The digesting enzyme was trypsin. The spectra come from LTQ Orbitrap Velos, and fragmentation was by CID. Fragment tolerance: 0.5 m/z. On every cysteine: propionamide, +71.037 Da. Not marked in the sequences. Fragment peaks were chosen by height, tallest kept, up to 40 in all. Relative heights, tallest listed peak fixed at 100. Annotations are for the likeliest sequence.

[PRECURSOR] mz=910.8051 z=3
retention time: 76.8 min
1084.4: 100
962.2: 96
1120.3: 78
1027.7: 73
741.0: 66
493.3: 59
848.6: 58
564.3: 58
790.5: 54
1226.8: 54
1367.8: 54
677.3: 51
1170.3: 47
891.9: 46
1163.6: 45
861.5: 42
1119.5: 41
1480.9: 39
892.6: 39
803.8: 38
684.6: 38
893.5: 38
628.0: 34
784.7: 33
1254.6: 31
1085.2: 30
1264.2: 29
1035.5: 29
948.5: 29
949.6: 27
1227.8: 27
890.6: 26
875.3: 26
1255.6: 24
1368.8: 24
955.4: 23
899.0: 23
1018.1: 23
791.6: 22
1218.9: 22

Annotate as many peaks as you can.
y(5) = 493.3, y(6) = 564.3, y(7) = 677.3, b(14)^2 = 741.0, b(15)^2 = 784.7, y(8) = 790.5, y(8) M+1 = 791.6, b(17)^2 = 848.6, y(9) = 861.5, b(18)^2 = 891.9, y(10) = 948.5, b(9) = 955.4, b(20)-H2O^2 = 962.2, b(21)^2 = 1027.7, y(11) = 1035.5, b(22)^2 = 1084.4, b(23)^2 = 1119.5, y(13) = 1163.6, b(24)^2 = 1170.3, y(26)-H2O^2 = 1218.9, b(25)-H2O^2 = 1226.8, b(12) = 1254.6, b(12) M+1 = 1255.6, b(26)^2 = 1264.2, b(13) = 1367.8, b(13) M+1 = 1368.8, b(14) = 1480.9

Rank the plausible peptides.
1. IYGGSQSYVLDAILSGASSALLATMGGK	99%

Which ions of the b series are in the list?
b9, b12, b13, b14, b15, b17, b18, b21, b22, b23, b24 and b26.

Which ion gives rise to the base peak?
For m/z 1084.4, the assignment is b(22)^2: the first 22 residues (IYGGSQSYVLDAILSGASSALL), charge 2+.

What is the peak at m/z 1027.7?
The identity of the m/z 1027.7 peak is b(21)^2: the first 21 residues (IYGGSQSYVLDAILSGASSAL), charge 2+.